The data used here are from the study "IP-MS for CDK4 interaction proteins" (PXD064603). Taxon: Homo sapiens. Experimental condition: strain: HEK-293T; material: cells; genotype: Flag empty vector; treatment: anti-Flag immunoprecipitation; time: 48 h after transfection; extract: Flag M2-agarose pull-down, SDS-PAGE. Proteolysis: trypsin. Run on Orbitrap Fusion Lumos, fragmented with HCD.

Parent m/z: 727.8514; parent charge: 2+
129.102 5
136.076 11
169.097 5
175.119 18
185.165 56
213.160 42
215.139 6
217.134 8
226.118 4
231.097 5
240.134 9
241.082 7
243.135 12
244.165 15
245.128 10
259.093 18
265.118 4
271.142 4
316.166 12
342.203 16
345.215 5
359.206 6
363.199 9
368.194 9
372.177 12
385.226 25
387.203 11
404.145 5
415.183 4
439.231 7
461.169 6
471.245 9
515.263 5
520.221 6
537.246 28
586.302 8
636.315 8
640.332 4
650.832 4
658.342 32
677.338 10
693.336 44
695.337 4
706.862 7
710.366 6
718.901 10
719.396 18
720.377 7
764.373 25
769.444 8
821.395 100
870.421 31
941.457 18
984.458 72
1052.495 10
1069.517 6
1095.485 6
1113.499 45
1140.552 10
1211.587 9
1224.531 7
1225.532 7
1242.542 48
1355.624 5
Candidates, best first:
- VLEEYGAGVC[Propionamide]STR: very likely, 90%
Calculated monoisotopic mass: 1453.6871 Da; Bond coverage: 11 of 12; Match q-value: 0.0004; Protein match: Serine palmitoyltransferase 2 (SPTLC2, O15270); Location: 195-207; Species: Homo sapiens; Observed mass: 1453.688 Da
Assignments: 175.119 -> y(1)+; 363.199 -> y(3)+; 537.246 -> y(4)+; 636.315 -> y(5)+; 693.336 -> y(6)+; 764.373 -> y(7)+; 821.395 -> y(8)+; 984.458 -> y(9)+; 1113.499 -> y(10)+; 1242.542 -> y(11)+; 1355.624 -> y(12)+; 213.160 -> b(2)+; 342.203 -> b(3)+; 471.245 -> b(4)+; 520.221 -> y(4)-NH3+; 1095.485 -> y(10)-H2O+; 1224.531 -> y(11)-H2O+; 185.165 -> a(2)+; 215.139 -> int. LE-CO; 231.097 -> int. EE-CO; 241.082 -> int. EE-H2O; 243.135 -> int. LE; 259.093 -> int. EE; 372.177 -> int. LEE; 136.076 -> immonium Y; 1225.532 -> y(11)-H2O+ isotope